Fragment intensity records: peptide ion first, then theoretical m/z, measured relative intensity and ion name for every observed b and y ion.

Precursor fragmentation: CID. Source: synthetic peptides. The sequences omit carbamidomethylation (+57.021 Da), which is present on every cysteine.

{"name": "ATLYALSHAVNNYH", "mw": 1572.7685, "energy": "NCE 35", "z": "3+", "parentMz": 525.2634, "Mz": [173.0921, 286.1761, 427.6988, 429.2294, 433.1830, 449.2395, 464.7480, 471.2148, 514.2822, 547.2260, 563.2755, 628.3251, 633.3607, 644.8071, 646.2944, 701.3491, 717.3315, 720.3926, 751.8730, 857.4516, 928.4887], "I": [40, 10, 60, 70, 20, 30, 60, 60, 190, 210, 200, 30, 90, 380, 70, 999, 40, 10, 20, 10, 70], "annotation": ["b2", "b3", "y7++", "b8++", "y3", "b4", "b9++", "y8++", "b10++", "y4", "y10++", "b12++", "b6", "y11++", "y5", "y12++", "y6", "b7", "y13++", "b8", "b9"]}

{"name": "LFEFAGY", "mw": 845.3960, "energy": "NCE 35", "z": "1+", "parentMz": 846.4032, "Mz": [261.1598, 310.1397, 390.2024, 457.2082, 537.2708, 586.2507, 608.3079, 665.3293, 733.3192], "I": [70, 30, 150, 230, 300, 170, 999, 899, 30], "annotation": ["b2", "y3", "b3", "y4", "b4", "y5", "b5", "b6", "y6"]}

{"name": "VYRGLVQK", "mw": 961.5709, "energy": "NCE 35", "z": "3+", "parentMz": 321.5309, "Mz": [147.1128, 263.1390, 275.1714, 295.1765, 350.7269, 374.2398, 432.2585, 589.3456], "I": [10, 10, 10, 20, 160, 70, 999, 20], "annotation": ["y1", "b2", "y2", "b5++", "y6++", "y3", "y7++", "b5"]}

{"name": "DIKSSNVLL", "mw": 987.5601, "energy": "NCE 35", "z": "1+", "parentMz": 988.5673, "Mz": [357.2133, 444.2453, 531.2773, 632.3614, 645.3203, 744.3887, 760.4564, 857.4727, 873.5404], "I": [20, 60, 30, 40, 90, 709, 320, 999, 579], "annotation": ["b3", "b4", "b5", "y6", "b6", "b7", "y7", "b8", "y8"]}

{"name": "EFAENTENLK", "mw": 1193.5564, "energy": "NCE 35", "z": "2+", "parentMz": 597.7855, "Mz": [260.1969, 277.1183, 302.6687, 348.1554, 374.2398, 424.2114, 459.7300, 477.1980, 503.2824, 533.2642, 591.2409, 604.3301, 692.2886, 718.3730, 821.3312, 847.4156, 918.4527, 935.3741, 1048.4581, 1065.5211], "I": [161, 89, 143, 36, 250, 89, 642, 107, 339, 143, 54, 464, 36, 999, 36, 392, 500, 89, 339, 36], "annotation": ["y2", "b2", "y5++", "b3", "y3", "y7++", "y8++", "b4", "y4", "y9++", "b5", "y5", "b6", "y6", "b7", "y7", "y8", "b8", "b9", "y9"]}

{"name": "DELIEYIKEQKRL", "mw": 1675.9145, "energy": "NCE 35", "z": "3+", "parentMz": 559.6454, "Mz": [245.0768, 288.2030, 358.1609, 401.2507, 416.2980, 457.7927, 471.2449, 502.7686, 539.3244, 544.3566, 600.2875, 603.8457, 631.3192, 660.3877, 673.3992, 716.9297, 763.3509, 773.4172, 781.4510, 801.4941, 876.4349, 1004.5299], "I": [180, 10, 80, 40, 20, 40, 60, 100, 160, 30, 20, 370, 10, 410, 40, 999, 20, 130, 30, 20, 40, 10], "annotation": ["b2", "y2", "b3", "y6++", "y3", "y7++", "b4", "b8++", "y8++", "y4", "b5", "y9++", "b10++", "y10++", "y5", "y11++", "b6", "b12++", "y12++", "y6", "b7", "b8"]}

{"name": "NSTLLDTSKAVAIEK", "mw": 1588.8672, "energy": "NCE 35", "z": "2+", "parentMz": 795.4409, "Mz": [276.1554, 303.1299, 379.7422, 389.2395, 416.2140, 460.2766, 516.2720, 529.2980, 531.2955, 559.3450, 565.8062, 587.8375, 601.3248, 630.3821, 644.3250, 657.8668, 694.9034, 722.3881, 738.4194, 745.3727, 758.4771, 832.4047, 845.5091, 946.5568, 960.4996, 1031.5367, 1061.5837, 1130.6052, 1174.6677, 1201.6423, 1287.7518, 1314.7263, 1388.7996, 1443.7689], "I": [133, 50, 50, 117, 83, 366, 17, 83, 33, 166, 33, 183, 50, 316, 433, 33, 333, 50, 283, 83, 300, 50, 250, 599, 50, 133, 999, 366, 749, 200, 183, 300, 50, 150], "annotation": ["y2", "b3", "y7++", "y3", "b4", "y4", "b10++", "b5", "y10++", "y5", "b11++", "y11++", "b12++", "y6", "b6", "b13++", "y13++", "b14++", "y14++", "b7", "y7", "b8", "y8", "y9", "b9", "b10", "y10", "b11", "y11", "b12", "y12", "b13", "y13", "b14"]}

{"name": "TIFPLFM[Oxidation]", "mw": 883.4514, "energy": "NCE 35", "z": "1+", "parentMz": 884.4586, "Mz": [313.1216, 426.2057, 459.2602, 523.2585, 572.3442, 670.3269, 719.4127], "I": [90, 10, 40, 999, 50, 390, 240], "annotation": ["y2", "y3", "b4", "y4", "b5", "y5", "b6"]}

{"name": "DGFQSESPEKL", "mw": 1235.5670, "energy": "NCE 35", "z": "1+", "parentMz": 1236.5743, "Mz": [448.1827, 486.2922, 535.2147, 573.3243, 702.3668, 751.2893, 789.3989, 917.4575, 977.3847, 1064.5259, 1105.4796, 1121.5474], "I": [10, 260, 20, 250, 40, 80, 130, 40, 80, 70, 90, 999], "annotation": ["b4", "y4", "b5", "y5", "y6", "b7", "y7", "y8", "b9", "y9", "b10", "y10"]}

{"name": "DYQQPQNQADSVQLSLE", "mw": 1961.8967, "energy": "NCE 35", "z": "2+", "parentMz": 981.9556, "Mz": [279.0975, 348.1765, 407.1561, 461.2606, 535.2147, 589.3192, 632.2675, 688.3876, 760.3260, 775.4196, 874.3690, 890.4465, 961.4836, 1002.4276, 1073.4647, 1089.5422, 1188.4916, 1203.5852, 1275.5237, 1331.6438, 1374.5920, 1428.6965, 1502.6506, 1556.7551, 1615.7347, 1684.8137, 1702.7667], "I": [15, 136, 166, 151, 409, 500, 30, 136, 197, 166, 257, 469, 378, 197, 257, 136, 242, 197, 136, 30, 651, 999, 287, 121, 393, 15, 106], "annotation": ["b2", "y3", "b3", "y4", "b4", "y5", "b5", "y6", "b6", "y7", "b7", "y8", "y9", "b8", "b9", "y10", "b10", "y11", "b11", "y12", "b12", "y13", "b13", "y14", "b14", "y15", "b15"]}